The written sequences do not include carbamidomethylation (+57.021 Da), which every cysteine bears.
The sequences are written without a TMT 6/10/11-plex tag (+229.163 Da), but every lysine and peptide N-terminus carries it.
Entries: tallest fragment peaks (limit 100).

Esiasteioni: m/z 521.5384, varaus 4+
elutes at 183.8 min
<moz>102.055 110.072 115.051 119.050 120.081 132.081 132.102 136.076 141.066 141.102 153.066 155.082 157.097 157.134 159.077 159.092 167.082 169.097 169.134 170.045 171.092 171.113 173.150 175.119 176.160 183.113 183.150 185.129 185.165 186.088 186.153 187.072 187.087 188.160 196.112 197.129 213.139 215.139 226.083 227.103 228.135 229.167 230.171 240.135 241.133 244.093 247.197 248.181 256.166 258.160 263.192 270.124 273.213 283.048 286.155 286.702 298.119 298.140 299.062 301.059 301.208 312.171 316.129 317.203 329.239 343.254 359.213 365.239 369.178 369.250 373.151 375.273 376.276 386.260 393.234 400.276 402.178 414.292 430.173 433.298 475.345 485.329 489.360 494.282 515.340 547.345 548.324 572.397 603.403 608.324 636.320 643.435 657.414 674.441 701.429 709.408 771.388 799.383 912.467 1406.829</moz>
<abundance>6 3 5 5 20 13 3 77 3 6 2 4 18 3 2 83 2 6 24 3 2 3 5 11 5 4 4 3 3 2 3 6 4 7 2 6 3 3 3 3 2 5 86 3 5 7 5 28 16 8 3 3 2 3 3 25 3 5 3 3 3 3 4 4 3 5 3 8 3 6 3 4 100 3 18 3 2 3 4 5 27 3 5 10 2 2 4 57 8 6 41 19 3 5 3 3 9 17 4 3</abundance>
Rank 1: YENYIGGEWVAPVK, probability 0.99
Chemical formula: C93[13C]8H149N19[15N]2O26
Monoisotopic mass: 2082.1192 Da
Error: +2.6 ppm
Explained intensity: 68%
Backbone bonds with an ion: 8 of 13
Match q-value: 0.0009
Precursor neutral mass: 2082.124 Da
Order taken from the database: E2-N3, G6-V10
Fragment ions: immonium E 102.055, int. GG 115.051, immonium Y 136.076, int. AP-28 141.102, int. GE-28 159.077, immonium W 159.092, int. AP 169.097, int. PV-28 169.134, int. IG 171.113, int. GE 187.072, int. PV 197.129, int. EN-18 226.083, int. IGG 228.135, tag ion 230.171, int. EN 244.093, int. WV-28 258.160, int. WV 286.155, y3^2 286.702, int. EW-18 298.119, int. EW 316.129, a1 365.239, int. GEW 373.151, y1 376.276, b1 393.234, int. GGEW 430.173, y2 475.345, a2 494.282, y3 572.397, a3 608.324, b3 636.320, y4 643.435, a4 771.388, b4 799.383, b5 912.467

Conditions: Digestion enzyme: trypsin. The instrument was Q Exactive HF, and the fragmentation method was HCD.